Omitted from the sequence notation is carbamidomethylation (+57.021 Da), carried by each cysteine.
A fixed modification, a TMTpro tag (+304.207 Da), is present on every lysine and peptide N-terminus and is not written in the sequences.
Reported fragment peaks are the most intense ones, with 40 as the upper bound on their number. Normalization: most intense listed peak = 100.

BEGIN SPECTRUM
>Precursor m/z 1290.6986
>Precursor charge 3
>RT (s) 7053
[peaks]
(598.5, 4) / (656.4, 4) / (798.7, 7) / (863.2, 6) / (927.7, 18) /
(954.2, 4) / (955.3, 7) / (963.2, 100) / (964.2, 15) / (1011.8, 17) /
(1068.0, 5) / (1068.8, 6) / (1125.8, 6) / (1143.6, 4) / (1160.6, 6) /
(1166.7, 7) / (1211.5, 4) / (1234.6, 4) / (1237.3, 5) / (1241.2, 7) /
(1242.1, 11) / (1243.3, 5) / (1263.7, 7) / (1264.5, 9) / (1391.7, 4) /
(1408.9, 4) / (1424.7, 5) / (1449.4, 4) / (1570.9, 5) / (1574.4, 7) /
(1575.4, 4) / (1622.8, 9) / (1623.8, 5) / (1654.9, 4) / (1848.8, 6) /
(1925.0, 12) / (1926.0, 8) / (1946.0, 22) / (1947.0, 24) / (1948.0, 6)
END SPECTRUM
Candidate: LLVFHSPGELVVEEAPPPPPAVPSPEELTYLIE
Estimated confidence: toss-up
Neutral mass: 3869.074 Da
Fragment assignments: 798.7 b12²⁺ | 863.2 b13²⁺ | 927.7 b14²⁺ | 963.2 b15²⁺ | 1011.8 b16²⁺ | 1241.2 b21²⁺ | 1654.9 y15 | 1848.8 y17 | 1925.0 b15 | 1926.0 b15 13C | 1946.0 y18 | 1947.0 y18 13C

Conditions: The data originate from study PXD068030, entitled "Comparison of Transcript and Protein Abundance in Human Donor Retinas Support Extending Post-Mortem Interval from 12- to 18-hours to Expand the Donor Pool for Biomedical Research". Sample: Homo sapiens. The sample: material: retina (macular punch inferior to fovea); mixed in multiplex: post-mortem interval 12 h and 18 h, 7 donors; fraction: high pH fraction 27% acetonitrile. The proteins were cleaved with trypsin. Tandem mass spectra were obtained on Orbitrap Eclipse by means of CID fragmentation. Low-resolution MS/MS; allow 0.5 m/z on fragment masses.